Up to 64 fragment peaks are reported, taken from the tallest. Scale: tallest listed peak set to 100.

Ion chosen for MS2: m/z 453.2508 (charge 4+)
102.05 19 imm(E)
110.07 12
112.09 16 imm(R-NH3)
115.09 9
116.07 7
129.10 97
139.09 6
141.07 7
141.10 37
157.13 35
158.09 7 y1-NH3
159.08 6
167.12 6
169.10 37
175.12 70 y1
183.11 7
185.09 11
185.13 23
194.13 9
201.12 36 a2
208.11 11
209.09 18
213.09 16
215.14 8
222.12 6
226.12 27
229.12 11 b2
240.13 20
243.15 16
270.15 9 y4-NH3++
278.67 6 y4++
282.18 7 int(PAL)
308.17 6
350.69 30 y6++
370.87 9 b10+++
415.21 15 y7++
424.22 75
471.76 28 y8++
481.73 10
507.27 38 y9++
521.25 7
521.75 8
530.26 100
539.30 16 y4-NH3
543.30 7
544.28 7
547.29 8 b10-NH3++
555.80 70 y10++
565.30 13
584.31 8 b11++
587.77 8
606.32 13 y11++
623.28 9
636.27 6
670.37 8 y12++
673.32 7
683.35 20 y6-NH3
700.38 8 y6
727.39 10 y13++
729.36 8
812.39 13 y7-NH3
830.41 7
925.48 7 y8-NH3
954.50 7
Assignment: VEKNKTPALEGSPQRR
Est. probability: 0.99
Mods: none | Formula: C76H132N26O25 | Theoretical neutral mass: 1808.9857 Da | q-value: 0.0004 | Observed mass: 1808.974 Da | Residues whose order the peaks leave open: V1-E2, P13-R15

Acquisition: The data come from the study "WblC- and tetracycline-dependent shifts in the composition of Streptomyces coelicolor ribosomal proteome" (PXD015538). Sample from Streptomyces coelicolor A3(2). The sample: strain: A3(2); material: 70S ribosome fraction; genotype: wblC deletion mutant; treatment: tetracycline; dose: 0.25 µg/ml; time: 2 h. For digestion, trypsin was used. Fragmentation was carried out by HCD, with Q Exactive as the instrument.